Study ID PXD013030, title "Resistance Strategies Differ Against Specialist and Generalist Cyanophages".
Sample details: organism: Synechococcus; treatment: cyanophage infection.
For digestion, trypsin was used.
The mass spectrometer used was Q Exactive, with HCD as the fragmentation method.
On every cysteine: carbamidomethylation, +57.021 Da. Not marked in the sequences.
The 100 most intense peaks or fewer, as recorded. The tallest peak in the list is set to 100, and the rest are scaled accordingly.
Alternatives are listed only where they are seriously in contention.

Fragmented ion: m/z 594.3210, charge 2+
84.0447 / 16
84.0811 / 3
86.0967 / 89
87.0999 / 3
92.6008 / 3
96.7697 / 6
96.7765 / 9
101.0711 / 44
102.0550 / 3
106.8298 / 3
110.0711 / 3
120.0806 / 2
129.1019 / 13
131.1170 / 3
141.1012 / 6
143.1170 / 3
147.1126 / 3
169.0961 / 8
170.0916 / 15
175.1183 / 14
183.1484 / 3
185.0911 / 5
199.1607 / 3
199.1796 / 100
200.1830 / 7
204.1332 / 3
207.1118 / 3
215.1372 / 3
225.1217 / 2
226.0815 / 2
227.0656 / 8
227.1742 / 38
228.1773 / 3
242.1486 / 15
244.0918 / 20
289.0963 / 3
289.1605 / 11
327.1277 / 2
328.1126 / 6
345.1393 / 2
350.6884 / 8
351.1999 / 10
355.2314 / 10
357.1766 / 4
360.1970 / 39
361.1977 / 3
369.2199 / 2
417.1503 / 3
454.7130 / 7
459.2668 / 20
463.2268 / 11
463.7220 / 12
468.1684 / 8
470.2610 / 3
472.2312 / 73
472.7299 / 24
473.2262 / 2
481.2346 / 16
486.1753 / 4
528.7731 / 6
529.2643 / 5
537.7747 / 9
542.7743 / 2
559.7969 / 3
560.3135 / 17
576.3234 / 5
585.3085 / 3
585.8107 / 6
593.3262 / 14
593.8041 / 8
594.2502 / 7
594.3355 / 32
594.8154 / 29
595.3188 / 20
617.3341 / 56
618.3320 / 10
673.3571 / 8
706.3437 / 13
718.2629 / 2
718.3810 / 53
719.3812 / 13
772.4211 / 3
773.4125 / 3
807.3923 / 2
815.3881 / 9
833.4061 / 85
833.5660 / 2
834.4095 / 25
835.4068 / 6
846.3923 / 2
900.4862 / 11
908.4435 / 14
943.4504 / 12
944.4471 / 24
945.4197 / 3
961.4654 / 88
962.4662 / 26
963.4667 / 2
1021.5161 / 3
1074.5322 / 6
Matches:
- LLQDTGTVANR [0.99]
Chemical formula: C49H86N16O18 | Calculated mass: 1186.6306 Da | Error: -2.7 ppm | Intensity explained: 72% | Bond coverage: 10 of 10 | Observed mass: 1186.627 Da
Peak assignments: 199.1796 [a(2)], 86.0967 [imm. L/I], 961.4654 [y(9)], 833.4061 [y(8)], 472.2312 [y(9)-18^2], 617.3341 [y(6)], 718.3810 [y(7)], 101.0711 [imm. Q], 360.1970 [y(3)], 227.1742 [b(2)], 962.4662 [y(9) isotope], 834.4095 [y(8) isotope], 944.4471 [y(9)-17], 472.7299 [y(9)-18^2 isotope], 244.0918 [internal QD], 459.2668 [y(4)], 560.3135 [y(5)], 84.0447 [imm. Q-17], 481.2346 [y(9)^2], 242.1486 [internal LQ], 175.1183 [y(1)], 719.3812 [y(7) isotope], 943.4504 [y(9)-18], 289.1605 [y(2)], 355.2314 [b(3)], 618.3320 [y(6) isotope], 537.7747 [y(10)^2], 350.6884 [y(7)-18^2], 200.1830 [a(2) isotope], 835.4068 [y(8) 2nd isotope], 528.7731 [y(10)-18^2], 585.8107 [p-17^2], 529.2643 [y(10)-17^2], 357.1766 [internal LQD], 470.2610 [b(4)], 87.0999 [imm. L/I isotope], 361.1977 [y(3) isotope], 585.3085 [p-18^2], 228.1773 [b(2) isotope], 327.1277 [internal QDT-18], 963.4667 [y(9) 2nd isotope], 345.1393 [internal QDT]